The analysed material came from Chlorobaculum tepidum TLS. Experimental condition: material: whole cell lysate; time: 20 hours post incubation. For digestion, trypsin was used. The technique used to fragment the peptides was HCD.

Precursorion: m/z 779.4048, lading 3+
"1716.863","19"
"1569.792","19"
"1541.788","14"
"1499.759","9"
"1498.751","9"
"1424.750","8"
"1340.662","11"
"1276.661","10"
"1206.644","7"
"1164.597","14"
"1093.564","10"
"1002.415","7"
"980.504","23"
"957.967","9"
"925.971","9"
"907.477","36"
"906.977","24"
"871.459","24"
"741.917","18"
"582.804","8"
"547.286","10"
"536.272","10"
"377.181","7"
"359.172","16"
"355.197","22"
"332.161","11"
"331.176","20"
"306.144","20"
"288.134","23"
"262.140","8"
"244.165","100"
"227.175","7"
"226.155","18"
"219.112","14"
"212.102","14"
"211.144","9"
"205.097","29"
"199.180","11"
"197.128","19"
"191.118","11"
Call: FGTAFAGSDGRPEPLLAIYEPK
How sure: 90%
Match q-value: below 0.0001
Precursor neutral mass: 2335.193 Da
Order not fixed by the main ion series: F1-G2, G7-D9, G10-I18, Y19-E20, P21-K22
Peak annotations: {"y2": 244.165, "y4": 536.272, "y13^2": 741.917, "y16^2": 871.459, "y17^2": 906.977, "y18^2": 980.504, "b2": 205.097, "b3": 306.144, "b4": 377.181, "y2-H2O": 226.155, "y3-H2O": 355.197, "b3-H2O": 288.134, "b4-H2O": 359.172, "internal AF-CO": 191.118, "internal LL-CO": 199.180, "internal PL": 211.144, "internal AF": 219.112, "internal LL": 227.175, "y17^2 isotope": 907.477}